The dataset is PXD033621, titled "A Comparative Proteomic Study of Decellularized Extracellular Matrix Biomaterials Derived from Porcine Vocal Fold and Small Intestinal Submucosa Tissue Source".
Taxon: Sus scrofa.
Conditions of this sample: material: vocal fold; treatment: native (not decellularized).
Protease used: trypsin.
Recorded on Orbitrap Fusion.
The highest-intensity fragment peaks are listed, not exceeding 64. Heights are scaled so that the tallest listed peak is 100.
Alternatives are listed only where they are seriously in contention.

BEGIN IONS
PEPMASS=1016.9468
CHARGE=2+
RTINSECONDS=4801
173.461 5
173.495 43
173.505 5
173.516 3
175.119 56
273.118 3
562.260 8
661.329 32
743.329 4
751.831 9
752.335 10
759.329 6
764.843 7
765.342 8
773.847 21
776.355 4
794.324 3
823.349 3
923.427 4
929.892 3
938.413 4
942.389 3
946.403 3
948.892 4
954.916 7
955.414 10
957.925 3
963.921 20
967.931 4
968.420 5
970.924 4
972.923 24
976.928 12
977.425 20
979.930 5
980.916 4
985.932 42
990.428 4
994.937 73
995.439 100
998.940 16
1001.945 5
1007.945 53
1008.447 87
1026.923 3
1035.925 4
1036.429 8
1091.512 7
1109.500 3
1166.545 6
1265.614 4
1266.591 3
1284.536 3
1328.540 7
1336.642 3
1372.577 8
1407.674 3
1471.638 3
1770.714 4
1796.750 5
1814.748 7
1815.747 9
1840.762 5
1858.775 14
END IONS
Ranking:
1. GTGGVDTAAVGSVFDVSNADR, carrying a calcium ion in place of two protons (+37.947 Da) at an undetermined site: fairly confident, 90%
Ions assigned: y(1) 175.119, b(4) 273.118, y(5) 562.260, y(6) 661.329, y(7)-NH3 759.329, y(7) 776.355, y(8) 923.427, y(20)-NH3^2 979.930, precursor-H2O^2 1007.945, precursor-NH3^2 1008.447, y(10)-H2O 1091.512, y(11) 1166.545, y(12) 1265.614, y(13) 1336.642, b(15) 1372.577, y(14) 1407.674, b(16) 1471.638, b(20)-H2O 1840.762, b(20) 1858.775